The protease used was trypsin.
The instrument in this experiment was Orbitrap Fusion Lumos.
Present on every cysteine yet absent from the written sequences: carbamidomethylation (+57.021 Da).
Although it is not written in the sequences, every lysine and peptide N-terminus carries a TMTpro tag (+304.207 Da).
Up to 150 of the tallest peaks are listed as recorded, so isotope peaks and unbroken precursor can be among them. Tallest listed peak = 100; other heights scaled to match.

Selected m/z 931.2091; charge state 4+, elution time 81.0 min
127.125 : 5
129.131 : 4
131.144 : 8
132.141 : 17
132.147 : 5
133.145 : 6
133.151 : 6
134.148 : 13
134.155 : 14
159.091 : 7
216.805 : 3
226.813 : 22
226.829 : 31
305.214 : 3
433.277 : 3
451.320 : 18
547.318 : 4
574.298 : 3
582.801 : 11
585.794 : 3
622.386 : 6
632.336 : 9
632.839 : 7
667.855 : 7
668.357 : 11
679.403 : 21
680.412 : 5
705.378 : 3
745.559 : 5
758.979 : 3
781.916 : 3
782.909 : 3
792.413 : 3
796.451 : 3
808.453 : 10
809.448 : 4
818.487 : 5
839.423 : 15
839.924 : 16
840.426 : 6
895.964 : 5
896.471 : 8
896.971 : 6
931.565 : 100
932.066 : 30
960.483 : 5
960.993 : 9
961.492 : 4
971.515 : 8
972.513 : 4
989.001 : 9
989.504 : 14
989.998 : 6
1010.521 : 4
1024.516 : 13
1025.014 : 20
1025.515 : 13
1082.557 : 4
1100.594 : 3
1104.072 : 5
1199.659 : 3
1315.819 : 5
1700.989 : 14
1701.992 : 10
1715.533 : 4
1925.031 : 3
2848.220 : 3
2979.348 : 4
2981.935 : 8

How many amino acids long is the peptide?
Residues: 30.

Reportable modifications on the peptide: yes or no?
The answer is no.

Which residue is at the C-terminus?
Lysine, K.

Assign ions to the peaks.
reporter at 127.13, reporter at 129.13, reporter at 131.14, reporter at 132.14, reporter at 132.15, reporter at 133.15, reporter at 133.15, reporter at 134.15, reporter at 134.16, imm(W) at 159.09, cleaved tag at 305.21, y1 at 451.32, b9 2+ at 582.80, y3 at 622.39, b10 2+ at 632.34, b10 2+ isotope at 632.84, b11 2+ at 667.86, b11 2+ isotope at 668.36, y4 at 679.40, y4 isotope at 680.41, b13 2+ at 781.92, b5 at 796.45, y5 at 808.45, b14 2+ at 839.42, b14 2+ isotope at 839.92, b14 2+ 2nd isotope at 840.43, b15 2+ at 895.96, b15 2+ isotope at 896.47, b15 2+ 2nd isotope at 896.97, b16 2+ at 960.48, b16 2+ isotope at 960.99, b16 2+ 2nd isotope at 961.49, y6 at 971.52, y6 isotope at 972.51, b17 2+ at 989.00, b17 2+ isotope at 989.50, b17 2+ 2nd isotope at 990.00, b18 2+ at 1024.52, b18 2+ isotope at 1025.01, b18 2+ 2nd isotope at 1025.52, y7-NH3 at 1082.56

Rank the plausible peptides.
FGSSISGSHVAIDDIEGAWNSSTQYEGGNK, firm, 99%

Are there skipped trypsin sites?
Count: 0.

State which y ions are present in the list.
y1, y3, y4, y5 and y6.